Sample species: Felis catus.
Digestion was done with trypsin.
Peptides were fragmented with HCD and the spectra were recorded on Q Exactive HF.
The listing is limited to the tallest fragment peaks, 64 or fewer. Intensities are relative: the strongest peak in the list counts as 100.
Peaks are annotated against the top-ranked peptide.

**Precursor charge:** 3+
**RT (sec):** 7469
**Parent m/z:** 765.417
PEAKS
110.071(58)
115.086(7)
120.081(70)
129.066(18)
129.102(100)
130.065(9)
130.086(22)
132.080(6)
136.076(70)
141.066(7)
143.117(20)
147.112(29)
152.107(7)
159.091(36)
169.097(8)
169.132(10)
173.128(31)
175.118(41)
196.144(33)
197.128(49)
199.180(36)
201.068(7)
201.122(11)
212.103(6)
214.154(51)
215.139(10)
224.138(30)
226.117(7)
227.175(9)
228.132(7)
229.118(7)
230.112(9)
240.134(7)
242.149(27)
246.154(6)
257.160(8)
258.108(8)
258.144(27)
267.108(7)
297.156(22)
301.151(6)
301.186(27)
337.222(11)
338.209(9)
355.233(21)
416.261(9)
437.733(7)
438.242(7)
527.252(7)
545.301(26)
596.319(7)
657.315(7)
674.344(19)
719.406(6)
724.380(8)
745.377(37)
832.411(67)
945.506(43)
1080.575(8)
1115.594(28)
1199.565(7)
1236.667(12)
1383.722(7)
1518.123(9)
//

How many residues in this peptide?
20 residues in total.

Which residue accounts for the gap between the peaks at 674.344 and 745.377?
Gap 71.033: alanine (A), residue mass 71.037.

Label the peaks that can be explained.
- 175.118: y1 +R
- 416.261: y3 +LQ
- 545.301: y4 +E
- 674.344: y5 +E
- 745.377: y6 +A
- 832.411: y7 +S
- 945.506: y8 +L
- 1115.594: y10 +GI
- 1080.575: b9
- 1236.667: b11 +VG
- 657.315: y5-NH3
- 297.156: int. PAQ
- 596.319: int. PAQWL
- 159.091: imm W

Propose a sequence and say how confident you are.
KVPAQWLQEVGILSAEELQR
Reliability: 0.99

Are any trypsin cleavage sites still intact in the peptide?
n = 1; after K1.

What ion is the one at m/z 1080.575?
At m/z 1080.575 the ion is b9, which denotes the first 9 residues (KVPAQWLQE), charge 1+.